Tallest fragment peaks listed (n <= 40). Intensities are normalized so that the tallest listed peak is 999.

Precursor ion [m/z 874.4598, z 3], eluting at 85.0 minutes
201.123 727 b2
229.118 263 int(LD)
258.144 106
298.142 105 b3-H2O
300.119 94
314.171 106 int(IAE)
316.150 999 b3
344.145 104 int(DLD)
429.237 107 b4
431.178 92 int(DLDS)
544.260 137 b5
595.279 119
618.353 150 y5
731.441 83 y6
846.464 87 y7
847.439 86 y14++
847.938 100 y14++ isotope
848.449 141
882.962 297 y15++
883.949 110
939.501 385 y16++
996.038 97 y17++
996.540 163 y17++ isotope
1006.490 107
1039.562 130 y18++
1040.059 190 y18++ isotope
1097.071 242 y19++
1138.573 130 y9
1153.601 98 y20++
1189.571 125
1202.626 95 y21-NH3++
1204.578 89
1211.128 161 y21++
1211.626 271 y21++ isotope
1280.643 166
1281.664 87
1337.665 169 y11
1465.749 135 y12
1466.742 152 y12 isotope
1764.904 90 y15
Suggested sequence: SLDLDSIIAEVKAQYEDIAQK(cam)SK
Confidence: 65%
Other contenders: SLDLDSIIAEVKAQYEDIAQKSK(cam) (confidence 5%)
Too few site-determining ions to place the modification firmly.
Precursor neutral mass: 2620.358 Da

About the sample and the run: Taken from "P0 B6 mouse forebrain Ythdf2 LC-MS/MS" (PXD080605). The sample derives from Mus musculus. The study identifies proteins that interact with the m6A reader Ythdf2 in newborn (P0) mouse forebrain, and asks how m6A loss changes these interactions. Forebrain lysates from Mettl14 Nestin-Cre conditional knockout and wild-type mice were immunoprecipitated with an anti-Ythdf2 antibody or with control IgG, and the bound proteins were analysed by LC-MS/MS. The sample: strain: C57BL/6; material: forebrain; time: postnatal day 0; genotype: wild type; treatment: Ythdf2 antibody pull-down; extract: co-immunoprecipitation, in-gel digest. The proteins underwent trypsin digestion. Data were collected with HCD fragmentation on Q Exactive Plus.